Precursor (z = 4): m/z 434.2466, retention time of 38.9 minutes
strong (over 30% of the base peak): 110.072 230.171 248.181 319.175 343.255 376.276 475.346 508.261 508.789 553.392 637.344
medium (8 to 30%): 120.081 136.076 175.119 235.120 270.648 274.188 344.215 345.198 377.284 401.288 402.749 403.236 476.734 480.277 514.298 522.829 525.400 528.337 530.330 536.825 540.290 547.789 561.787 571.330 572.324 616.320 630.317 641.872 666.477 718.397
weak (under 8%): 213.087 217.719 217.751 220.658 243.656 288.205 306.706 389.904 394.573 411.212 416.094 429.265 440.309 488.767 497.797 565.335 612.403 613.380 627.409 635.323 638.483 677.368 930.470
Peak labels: -
ID: none found
Measured neutral mass: 1732.957 Da

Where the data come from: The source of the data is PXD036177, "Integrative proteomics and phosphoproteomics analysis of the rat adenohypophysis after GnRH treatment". Source species: Rattus norvegicus. Conditions of this sample: material: adenohypophysis; multiplexed conditions: negative control and GnRH (gonadorelin) treated. Digested with trypsin. Data were collected with HCD fragmentation on Q Exactive HF.